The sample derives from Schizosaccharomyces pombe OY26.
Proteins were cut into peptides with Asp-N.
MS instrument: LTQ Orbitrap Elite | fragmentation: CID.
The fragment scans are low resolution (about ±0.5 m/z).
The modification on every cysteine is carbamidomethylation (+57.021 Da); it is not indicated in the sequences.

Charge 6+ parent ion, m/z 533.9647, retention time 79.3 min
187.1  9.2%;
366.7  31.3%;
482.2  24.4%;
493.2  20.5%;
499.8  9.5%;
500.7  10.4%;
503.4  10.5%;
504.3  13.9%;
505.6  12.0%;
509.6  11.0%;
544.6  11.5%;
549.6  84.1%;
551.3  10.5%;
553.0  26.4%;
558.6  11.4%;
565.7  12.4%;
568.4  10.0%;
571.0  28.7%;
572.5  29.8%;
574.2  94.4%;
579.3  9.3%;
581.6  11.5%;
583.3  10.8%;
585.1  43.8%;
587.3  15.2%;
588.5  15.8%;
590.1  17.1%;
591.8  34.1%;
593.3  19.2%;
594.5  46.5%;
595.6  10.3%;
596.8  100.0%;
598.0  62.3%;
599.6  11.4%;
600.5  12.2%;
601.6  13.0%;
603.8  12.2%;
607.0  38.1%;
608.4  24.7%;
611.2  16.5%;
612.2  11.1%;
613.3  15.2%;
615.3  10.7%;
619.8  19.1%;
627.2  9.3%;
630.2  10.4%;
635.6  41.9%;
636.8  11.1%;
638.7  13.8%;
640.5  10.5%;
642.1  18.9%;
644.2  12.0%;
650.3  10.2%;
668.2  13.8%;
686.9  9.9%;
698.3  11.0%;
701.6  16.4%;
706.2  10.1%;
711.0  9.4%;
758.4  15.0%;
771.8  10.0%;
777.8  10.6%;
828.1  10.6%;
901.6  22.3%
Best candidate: DVKVAEKVSKLTNIEFKTAPNKFEALAAH, 99%
Molecular formula: C145H236N38O43
Precursor error: -0.1 ppm
Matched intensity: 19%
Backbone bonds with an ion: 8 of 28
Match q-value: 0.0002
Protein match: Fumarate hydratase, mitochondrial (fum1, O94552)
Location: 298-326
Species: Schizosaccharomyces pombe
Precursor neutral mass: 3197.745 Da
Residues the ladder does not order: D1-L11, T12-E15, T18-A19, P20-K22, A25-H29
Peak annotations: 187.1 -> a2; 482.2 -> y5; 549.6 -> y10(2+); 593.3 -> y6-18; 599.6 -> b11(2+); 611.2 -> y6; 635.6 -> y12(2+); 758.4 -> y7; 828.1 -> b15(2+); 901.6 -> b16(2+)